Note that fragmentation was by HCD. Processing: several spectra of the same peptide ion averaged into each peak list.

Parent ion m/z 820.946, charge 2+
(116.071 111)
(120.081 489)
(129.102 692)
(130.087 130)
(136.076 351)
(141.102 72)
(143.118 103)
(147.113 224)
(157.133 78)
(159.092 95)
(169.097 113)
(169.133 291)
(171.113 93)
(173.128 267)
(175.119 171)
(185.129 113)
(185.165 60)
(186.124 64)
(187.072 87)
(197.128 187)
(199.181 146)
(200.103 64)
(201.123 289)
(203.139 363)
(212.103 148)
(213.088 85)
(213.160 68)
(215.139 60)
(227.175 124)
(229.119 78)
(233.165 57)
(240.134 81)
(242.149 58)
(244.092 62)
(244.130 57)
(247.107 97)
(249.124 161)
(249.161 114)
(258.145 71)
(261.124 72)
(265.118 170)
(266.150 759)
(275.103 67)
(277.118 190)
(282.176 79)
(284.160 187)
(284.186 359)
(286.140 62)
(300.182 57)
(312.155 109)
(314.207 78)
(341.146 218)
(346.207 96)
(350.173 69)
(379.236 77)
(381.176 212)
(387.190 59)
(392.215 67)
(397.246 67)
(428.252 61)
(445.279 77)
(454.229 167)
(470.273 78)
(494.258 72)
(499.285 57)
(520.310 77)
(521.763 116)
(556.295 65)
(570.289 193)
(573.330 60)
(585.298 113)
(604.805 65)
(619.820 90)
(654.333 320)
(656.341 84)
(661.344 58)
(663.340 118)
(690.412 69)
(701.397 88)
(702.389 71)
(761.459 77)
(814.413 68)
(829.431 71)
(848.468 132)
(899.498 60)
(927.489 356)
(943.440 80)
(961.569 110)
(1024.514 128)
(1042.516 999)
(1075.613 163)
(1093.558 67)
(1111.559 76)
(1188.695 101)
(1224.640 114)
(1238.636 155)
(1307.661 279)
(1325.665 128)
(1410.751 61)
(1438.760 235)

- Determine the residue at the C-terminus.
  Alanine, symbol A.

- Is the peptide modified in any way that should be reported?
  No.

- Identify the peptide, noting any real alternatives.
  VDVRDATGIDPVSLIA, confident, 99%

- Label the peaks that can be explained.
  {"y2-H2O+": 185.129, "y2+": 203.139, "internal PVS-H2O": 266.150, "internal PVS": 284.160, "internal GID": 286.140, "internal DPV": 312.155, "internal SLI": 314.207, "internal TGID": 387.190, "internal PVSL": 397.246, "b4+": 470.273, "b10++": 521.763, "b11++": 570.289, "b5+": 585.298, "b12++": 619.820, "b13-H2O++": 654.333, "b6+": 656.341, "b13++": 663.340, "b8+": 814.413, "a9+": 899.498, "b9+": 927.489, "b10-H2O+": 1024.514, "b10+": 1042.516, "b12+": 1238.636, "b13-H2O+": 1307.661, "b13+": 1325.665, "a14+": 1410.751, "b14+": 1438.760}

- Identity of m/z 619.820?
  The signal at m/z 619.820 is annotated b12++: the first 12 residues (VDVRDATGIDPV), charge 2+.

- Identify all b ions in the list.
  b4, b5, b6, b8, b9, b10, b11, b12, b13 and b14.